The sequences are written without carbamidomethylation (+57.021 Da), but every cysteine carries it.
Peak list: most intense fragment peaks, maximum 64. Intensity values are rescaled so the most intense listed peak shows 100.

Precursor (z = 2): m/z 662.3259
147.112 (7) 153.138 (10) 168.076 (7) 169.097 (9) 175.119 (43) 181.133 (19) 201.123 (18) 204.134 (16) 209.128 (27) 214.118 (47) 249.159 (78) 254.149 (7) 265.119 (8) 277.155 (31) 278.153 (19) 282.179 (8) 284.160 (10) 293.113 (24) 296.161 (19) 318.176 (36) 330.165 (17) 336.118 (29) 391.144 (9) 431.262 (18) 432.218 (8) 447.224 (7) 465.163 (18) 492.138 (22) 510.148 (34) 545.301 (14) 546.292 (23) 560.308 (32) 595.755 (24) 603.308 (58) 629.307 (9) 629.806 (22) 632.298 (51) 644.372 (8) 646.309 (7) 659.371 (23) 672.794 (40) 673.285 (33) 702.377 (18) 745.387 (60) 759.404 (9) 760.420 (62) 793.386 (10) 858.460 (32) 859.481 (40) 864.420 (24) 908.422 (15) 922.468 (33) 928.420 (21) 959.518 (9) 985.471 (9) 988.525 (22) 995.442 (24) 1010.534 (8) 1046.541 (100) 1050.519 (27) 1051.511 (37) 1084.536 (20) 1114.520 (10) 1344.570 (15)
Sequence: DGYEVTVEINGK
Assignment confidence: very high
Elemental formula: C57H90N14O22; Matched intensity: 20%; Cleavages seen: 9 of 11; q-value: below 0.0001; Observed mass: 1322.637 Da; Order not fixed by the main ion series: D1-Y3
Explained peaks:
147.112,y1+
204.134,y2+
318.176,y3+
336.118,b3+
431.262,y4+
465.163,b4+
560.308,y5+
659.371,y6+
760.420,y7+
859.481,y8+
988.525,y9+

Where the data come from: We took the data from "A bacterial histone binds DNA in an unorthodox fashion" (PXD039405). Conditions of this sample: organism: Bdellovibrio bacteriovorus; material: cells; extract: whole cell extract; method: Q Exactive, HCD, 120 min gradient. Digestion was done with trypsin. Fragmented by HCD.